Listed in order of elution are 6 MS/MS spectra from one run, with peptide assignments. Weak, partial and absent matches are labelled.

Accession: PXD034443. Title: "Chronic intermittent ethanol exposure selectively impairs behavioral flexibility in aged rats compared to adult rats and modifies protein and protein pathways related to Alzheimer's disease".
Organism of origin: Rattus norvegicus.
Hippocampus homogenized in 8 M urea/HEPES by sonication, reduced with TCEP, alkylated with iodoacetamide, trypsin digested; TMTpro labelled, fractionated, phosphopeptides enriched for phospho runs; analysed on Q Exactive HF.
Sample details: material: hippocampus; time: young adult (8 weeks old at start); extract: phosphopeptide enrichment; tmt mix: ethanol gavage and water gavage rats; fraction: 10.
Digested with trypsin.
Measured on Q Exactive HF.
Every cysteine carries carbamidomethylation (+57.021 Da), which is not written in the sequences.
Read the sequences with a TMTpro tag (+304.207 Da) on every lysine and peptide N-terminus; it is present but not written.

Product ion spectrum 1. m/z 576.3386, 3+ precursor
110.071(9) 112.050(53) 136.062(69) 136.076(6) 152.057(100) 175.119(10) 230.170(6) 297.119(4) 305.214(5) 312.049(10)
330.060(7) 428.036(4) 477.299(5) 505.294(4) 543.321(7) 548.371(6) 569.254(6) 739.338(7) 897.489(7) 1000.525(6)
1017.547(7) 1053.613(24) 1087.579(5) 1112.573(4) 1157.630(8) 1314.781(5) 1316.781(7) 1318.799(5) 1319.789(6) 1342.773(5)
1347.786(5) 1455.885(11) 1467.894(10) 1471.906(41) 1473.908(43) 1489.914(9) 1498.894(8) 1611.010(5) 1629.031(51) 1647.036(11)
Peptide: unknown

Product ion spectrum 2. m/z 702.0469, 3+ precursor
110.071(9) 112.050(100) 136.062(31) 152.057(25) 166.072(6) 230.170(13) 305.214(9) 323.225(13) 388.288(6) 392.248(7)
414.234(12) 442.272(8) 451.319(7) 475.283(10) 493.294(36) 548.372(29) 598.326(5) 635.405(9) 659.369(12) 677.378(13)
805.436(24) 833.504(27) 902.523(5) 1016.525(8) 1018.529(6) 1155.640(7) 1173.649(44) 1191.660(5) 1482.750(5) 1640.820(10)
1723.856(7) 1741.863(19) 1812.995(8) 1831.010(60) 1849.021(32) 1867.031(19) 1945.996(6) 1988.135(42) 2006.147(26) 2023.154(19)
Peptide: HSISSDHSNVSTPK
Conf.: likely
Peak identities: 110.071 = imm(H); 305.214 = intact tag; 442.272 = b1; 451.319 = y1; 475.283 = y6^2; 548.372 = y2; 1155.640 = y8-H2O; 1173.649 = y8

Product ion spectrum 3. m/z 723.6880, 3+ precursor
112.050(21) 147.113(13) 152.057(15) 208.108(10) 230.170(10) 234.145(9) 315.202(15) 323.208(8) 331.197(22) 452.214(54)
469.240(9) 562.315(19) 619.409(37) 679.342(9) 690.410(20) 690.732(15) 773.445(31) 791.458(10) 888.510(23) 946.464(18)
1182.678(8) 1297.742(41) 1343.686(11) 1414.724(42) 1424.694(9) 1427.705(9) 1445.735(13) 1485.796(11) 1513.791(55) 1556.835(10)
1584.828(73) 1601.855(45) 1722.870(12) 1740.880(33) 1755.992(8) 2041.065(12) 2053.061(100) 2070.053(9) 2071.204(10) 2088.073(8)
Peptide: unknown

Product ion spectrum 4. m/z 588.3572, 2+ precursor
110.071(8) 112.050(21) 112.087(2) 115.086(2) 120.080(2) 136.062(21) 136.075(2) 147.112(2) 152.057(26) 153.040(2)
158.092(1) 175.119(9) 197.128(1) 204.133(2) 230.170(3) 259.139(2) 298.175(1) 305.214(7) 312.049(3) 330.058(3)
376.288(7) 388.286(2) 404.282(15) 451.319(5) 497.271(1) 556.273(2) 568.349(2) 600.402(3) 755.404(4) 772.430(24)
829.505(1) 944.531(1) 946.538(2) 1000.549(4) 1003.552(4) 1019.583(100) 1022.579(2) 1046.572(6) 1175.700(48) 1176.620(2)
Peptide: VPVTQATR
Conf.: possible
Peak identities: 112.087 = imm(R-NH3); 158.092 = y1-NH3; 175.119 = y1; 259.139 = y2-NH3; 305.214 = intact tag; 376.288 = a1; 404.282 = b1; 600.402 = b3; 755.404 = y7-NH3; 772.430 = y7; 829.505 = b5; 1175.700 = precursor

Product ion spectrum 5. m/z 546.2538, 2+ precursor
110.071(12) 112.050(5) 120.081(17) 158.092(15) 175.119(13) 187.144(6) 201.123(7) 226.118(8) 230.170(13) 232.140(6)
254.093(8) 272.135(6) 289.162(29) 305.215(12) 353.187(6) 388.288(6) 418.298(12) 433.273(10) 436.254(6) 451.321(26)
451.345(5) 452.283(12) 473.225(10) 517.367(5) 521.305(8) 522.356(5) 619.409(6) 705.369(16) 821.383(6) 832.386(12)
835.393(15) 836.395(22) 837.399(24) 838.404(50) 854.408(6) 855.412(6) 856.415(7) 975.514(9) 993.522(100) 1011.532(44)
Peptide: unidentified

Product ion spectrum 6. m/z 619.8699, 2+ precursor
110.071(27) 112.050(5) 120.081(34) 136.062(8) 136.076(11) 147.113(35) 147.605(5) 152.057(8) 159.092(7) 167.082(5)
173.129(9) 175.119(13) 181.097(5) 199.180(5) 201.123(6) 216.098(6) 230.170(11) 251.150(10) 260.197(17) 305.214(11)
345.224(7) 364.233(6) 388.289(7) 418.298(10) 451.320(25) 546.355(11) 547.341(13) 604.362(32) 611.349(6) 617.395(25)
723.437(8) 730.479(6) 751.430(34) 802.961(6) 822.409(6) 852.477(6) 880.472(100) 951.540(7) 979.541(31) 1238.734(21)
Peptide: none found